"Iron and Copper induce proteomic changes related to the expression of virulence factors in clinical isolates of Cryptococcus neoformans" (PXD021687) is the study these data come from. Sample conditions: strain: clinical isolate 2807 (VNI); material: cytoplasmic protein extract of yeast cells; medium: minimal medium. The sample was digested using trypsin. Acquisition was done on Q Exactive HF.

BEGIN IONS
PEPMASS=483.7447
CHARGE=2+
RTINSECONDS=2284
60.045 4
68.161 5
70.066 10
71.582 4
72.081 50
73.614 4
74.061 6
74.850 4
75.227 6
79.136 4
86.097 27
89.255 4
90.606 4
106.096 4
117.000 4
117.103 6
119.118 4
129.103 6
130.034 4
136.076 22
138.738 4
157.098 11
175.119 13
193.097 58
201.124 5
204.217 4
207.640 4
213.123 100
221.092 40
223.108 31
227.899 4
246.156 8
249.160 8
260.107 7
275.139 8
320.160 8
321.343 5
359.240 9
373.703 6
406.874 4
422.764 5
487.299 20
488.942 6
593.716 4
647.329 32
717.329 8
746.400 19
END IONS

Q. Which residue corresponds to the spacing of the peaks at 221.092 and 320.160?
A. Taking the difference yields 99.068, in agreement with valine (V), residue mass 99.068.

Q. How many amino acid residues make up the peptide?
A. It contains 8 residues.

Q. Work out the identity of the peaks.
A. immonium V (72.081) | immonium L/I (86.097) | immonium Y (136.076) | y1 (175.119) | a2 (193.097) | b2 (221.092) | y2 (246.156) | internal VC[Carbamidomethyl] (260.107) | b3 (320.160) | y3 (359.240) | y6++ (373.703) | y4 (487.299) | y5 (647.329) | y6 (746.400)

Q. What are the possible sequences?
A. GYVC[Carbamidomethyl]QIAR
Conf.: 0.99

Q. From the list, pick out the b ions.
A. b2 and b3.

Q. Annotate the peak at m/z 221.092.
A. What appears at m/z 221.092 is b2, namely the first 2 residues (GY), charge 1+.

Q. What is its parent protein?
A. Trehalose synthase (CNAG_03113, J9VPC4), residues 453 to 460.

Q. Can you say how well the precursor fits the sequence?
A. By calculation the m/z is 483.7449, which means an error of -0.5 ppm.